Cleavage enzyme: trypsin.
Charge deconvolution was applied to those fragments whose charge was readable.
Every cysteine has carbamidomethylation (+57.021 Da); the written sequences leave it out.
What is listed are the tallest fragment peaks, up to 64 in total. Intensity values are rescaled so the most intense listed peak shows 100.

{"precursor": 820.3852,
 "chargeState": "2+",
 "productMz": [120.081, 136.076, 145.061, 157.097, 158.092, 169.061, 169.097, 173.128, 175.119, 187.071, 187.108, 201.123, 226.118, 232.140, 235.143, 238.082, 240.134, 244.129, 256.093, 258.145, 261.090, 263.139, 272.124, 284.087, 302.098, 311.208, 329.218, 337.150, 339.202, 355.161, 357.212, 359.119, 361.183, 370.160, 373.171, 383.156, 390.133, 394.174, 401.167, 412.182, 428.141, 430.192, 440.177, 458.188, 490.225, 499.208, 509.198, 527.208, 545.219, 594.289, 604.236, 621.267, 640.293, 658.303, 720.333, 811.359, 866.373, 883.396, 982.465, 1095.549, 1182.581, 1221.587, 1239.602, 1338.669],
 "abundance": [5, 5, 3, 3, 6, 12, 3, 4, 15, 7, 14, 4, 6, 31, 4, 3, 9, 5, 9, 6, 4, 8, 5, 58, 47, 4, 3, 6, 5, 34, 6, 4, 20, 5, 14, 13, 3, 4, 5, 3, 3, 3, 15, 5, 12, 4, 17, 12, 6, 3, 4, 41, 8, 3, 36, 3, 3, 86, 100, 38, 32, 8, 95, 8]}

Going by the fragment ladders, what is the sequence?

The precursor, m/z 820.3852 with charge state 2+, has neutral mass 1638.756 Da.

For the y series, read from the C-terminus and start from water plus a proton (19.018):
y1 175.119: +156.101 = R
y2 232.140: +57.021 = G
y3 361.183: +129.043 = E
y4 490.225: +129.042 = E
y5 621.267: +131.042 = M
y6 720.333: +99.066 = V
y7 883.396: +163.063 = Y
y8 982.465: +99.069 = V
y9 1095.549: +113.084 = L/I
y10 1182.581: +87.032 = S
y11 1239.602: +57.021 = G
y12 1338.669: +99.067 = V
Interval from the last y ion to the full peptide (MH+): 301.09 = maybe D + W; order not shown

b-ion series, N-terminus onward, starting at 1.007 (a proton):
b ion 187.071: +186.064 = maybe W, or A + D, or E + G; order not shown
b ion 302.098: +115.027 = D
b ion 401.167: +99.069 = V
b ion 458.188: +57.021 = G
b ion 545.219: +87.031 = S
b ion 658.303: +113.084 = L/I

That gives [186.064 Da]DVGSLVYVMEEGR; these steps do not settle the rest. Any L could be I.

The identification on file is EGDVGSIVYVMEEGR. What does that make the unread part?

186.064 Da is EG, whose residues add up to 186.064.
Calculated mass 1638.756 Da; observed 1638.756 Da.

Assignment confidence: confident
Peak assignments: immonium Y (136.08) | int. GS (145.06) | int. VG (157.10) | y1-NH3 (158.09) | b2-H2O (169.06) | int. SI-CO (173.13) | y1 (175.12) | b2 (187.07) | int. SI (201.12) | int. VGS-H2O (226.12) | y2 (232.14) | int. VY-CO (235.14) | int. GSI-H2O (240.13) | int. VGS (244.13) | int. GSI (258.15) | int. ME (261.09) | int. VY (263.14) | int. GDV (272.12) | b3-H2O (284.09) | b3 (302.10) | int. VGSI (357.21) | y3 (361.18) | a4 (373.17) | b4-H2O (383.16) | int. MEE (390.13) | b4 (401.17) | a5 (430.19) | b5-H2O (440.18) | b5 (458.19) | y4 (490.23) | b6-H2O (527.21) | b6 (545.22) | y5-NH3 (604.24) | y5 (621.27) | b7-H2O (640.29) | b7 (658.30) | y6 (720.33) | y7-NH3 (866.37) | y7 (883.40) | y8 (982.47) | y9 (1095.55) | y10 (1182.58) | y11-H2O (1221.59) | y11 (1239.60) | y12 (1338.67)